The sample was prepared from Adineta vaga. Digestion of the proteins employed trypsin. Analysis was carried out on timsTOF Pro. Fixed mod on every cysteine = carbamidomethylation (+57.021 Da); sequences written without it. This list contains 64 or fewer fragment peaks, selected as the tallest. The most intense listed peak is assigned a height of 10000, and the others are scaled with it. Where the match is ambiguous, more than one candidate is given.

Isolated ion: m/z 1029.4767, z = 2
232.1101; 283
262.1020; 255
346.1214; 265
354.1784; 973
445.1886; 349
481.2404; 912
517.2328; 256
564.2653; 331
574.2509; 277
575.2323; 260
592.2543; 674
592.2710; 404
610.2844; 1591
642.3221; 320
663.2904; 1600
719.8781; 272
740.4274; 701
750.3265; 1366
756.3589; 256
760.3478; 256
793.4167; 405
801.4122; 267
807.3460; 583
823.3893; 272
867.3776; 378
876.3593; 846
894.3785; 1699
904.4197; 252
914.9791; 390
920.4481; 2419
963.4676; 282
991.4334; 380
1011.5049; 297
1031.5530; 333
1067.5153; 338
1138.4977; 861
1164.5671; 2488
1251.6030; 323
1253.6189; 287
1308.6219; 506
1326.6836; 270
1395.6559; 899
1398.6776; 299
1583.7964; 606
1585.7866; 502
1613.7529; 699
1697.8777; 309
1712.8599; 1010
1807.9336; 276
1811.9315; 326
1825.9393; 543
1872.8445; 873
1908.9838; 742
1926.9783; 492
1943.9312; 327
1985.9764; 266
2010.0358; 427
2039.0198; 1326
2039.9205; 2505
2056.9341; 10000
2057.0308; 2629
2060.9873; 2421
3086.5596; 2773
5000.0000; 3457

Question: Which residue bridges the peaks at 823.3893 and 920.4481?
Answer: The gap is 97.0588, which matches proline (P), residue mass 97.0528.

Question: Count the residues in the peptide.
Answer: 19 residues long.

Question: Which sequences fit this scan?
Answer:
1. GQCVFASGSPFPNVEYNGK [0.99]

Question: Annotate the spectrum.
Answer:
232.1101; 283 ?
262.1020; 255 ?
346.1214; 265 b3
354.1784; 973 ?
445.1886; 349 b4
481.2404; 912 y4
517.2328; 256 ?
564.2653; 331 ?
574.2509; 277 b5-H2O
575.2323; 260 b5-NH3
592.2543; 674 b5
592.2710; 404 y5-H2O
610.2844; 1591 y5
642.3221; 320 ?
663.2904; 1600 b6
719.8781; 272 ?
740.4274; 701 ?
750.3265; 1366 b7
756.3589; 256 ?
760.3478; 256 ?
793.4167; 405 ?
801.4122; 267 ?
807.3460; 583 b8
823.3893; 272 y7
867.3776; 378 ?
876.3593; 846 b9-H2O
894.3785; 1699 b9
904.4197; 252 ?
914.9791; 390 ?
920.4481; 2419 y8
963.4676; 282 ?
991.4334; 380 b10
1011.5049; 297 ?
1031.5530; 333 ?
1067.5153; 338 y9
1138.4977; 861 b11
1164.5671; 2488 y10
1251.6030; 323 y11
1253.6189; 287 ?
1308.6219; 506 y12
1326.6836; 270 ?
1395.6559; 899 y13
1398.6776; 299 ?
1583.7964; 606 ?
1585.7866; 502 ?
1613.7529; 699 y15
1697.8777; 309 ?
1712.8599; 1010 ?
1807.9336; 276 ?
1811.9315; 326 ?
1825.9393; 543 ?
1872.8445; 873 y17
1908.9838; 742 ?
1926.9783; 492 ?
1943.9312; 327 ?
1985.9764; 266 ?
2010.0358; 427 ?
2039.0198; 1326 ?
2039.9205; 2505 ?
2056.9341; 10000 ?
2057.0308; 2629 ?
2060.9873; 2421 ?
3086.5596; 2773 ?
5000.0000; 3457 ?

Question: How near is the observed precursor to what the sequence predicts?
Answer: Calc. m/z 1029.4729, error +3.7 ppm.

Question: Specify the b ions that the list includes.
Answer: b3, b4, b5, b6, b7, b8, b9, b10 and b11.